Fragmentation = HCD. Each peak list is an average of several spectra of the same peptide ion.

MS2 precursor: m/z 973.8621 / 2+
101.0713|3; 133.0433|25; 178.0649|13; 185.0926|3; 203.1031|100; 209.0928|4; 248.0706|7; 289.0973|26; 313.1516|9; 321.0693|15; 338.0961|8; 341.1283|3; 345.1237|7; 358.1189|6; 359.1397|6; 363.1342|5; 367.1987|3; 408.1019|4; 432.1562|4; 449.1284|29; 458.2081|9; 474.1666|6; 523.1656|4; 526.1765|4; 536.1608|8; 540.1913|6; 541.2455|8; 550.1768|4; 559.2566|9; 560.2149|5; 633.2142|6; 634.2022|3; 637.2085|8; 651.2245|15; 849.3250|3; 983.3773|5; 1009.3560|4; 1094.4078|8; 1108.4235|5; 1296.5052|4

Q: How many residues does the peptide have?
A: 16 residues in total.

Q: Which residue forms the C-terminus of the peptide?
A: Serine, written S.

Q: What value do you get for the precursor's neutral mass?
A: Evaluating 2 × (m/z − 1.00728) gives 1945.710 Da.

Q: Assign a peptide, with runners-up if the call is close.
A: TTC[+57.0215]C[+57.0215]QPTC[+57.0215]VTSC[+57.0215]C[+57.0215]QPS - very strong, 99%

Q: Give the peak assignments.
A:
Q immonium	101.0713
C(cam) immonium	133.0433
b2-H2O	185.0926
b2	203.1031
internal SC[+57.0215]	248.0706
internal C[+57.0215]Q	289.0973
y3-H2O	313.1516
internal C[+57.0215]C[+57.0215]	321.0693
internal PTC[+57.0215]-H2O	341.1283
b3-H2O	345.1237
internal PTC[+57.0215]	359.1397
b3	363.1342
internal SC[+57.0215]C[+57.0215]	408.1019
internal C[+57.0215]C[+57.0215]Q	449.1284
internal PTC[+57.0215]V	458.2081
y4-NH3	474.1666
b4	523.1656
internal SC[+57.0215]C[+57.0215]Q	536.1608
internal TC[+57.0215]C[+57.0215]Q	550.1768
internal PTC[+57.0215]VT	559.2566
b5-H2O	633.2142
b5-NH3	634.2022
b5	651.2245
b7	849.3250
b8	1009.3560
b9	1108.4235
b11	1296.5052

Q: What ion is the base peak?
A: Ion b2 is the peak at m/z 203.1031: the first 2 residues (TT), charge 1+.

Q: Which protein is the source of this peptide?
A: Keratin-associated protein 9-6 (KRTAP9-6, A8MVA2), residues 64 to 79 (other genes whose proteins hold it: 2).

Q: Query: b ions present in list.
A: b2, b3, b4, b5, b7, b8, b9 and b11.